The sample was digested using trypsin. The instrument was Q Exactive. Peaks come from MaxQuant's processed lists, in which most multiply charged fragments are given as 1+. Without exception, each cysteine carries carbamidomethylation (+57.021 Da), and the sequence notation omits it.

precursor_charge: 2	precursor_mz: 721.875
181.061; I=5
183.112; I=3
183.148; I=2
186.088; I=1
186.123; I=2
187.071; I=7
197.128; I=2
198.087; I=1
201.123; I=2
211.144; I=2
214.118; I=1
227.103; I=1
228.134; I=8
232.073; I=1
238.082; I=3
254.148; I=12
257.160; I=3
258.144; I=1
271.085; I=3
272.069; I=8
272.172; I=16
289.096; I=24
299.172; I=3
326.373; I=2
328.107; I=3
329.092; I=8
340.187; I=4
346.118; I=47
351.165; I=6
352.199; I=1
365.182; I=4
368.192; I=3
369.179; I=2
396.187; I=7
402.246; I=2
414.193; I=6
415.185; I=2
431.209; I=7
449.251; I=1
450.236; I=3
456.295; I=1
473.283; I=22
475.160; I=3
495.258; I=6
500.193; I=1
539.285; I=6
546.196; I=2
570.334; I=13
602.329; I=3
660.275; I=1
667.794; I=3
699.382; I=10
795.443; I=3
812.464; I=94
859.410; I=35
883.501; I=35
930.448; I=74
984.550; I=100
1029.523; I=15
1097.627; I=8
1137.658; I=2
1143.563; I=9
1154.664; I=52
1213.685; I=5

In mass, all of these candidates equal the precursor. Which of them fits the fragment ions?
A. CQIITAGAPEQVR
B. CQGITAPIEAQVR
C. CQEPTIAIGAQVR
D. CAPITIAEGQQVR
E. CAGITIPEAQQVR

Choose B, CQGITAPIEAQVR. Number of matched b and y ions: 4 for A, 10 for B, 4 for C, 2 for D and 4 for E.

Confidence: 0.99
Explained peaks:
183.148  internal PI-CO
186.088  internal QG
211.144  internal PI
228.134  internal QV
257.160  y2-NH3
271.085  b2-H2O
272.069  b2-NH3
289.096  b2
299.172  internal QGI
328.107  b3-H2O
329.092  b3-NH3
340.187  internal PIE
346.118  b3
402.246  y3
473.283  y4
539.285  internal PIEAQ
602.329  y5
795.443  y7-NH3
812.464  y7
883.501  y8
984.550  y9
1097.627  y10
1154.664  y11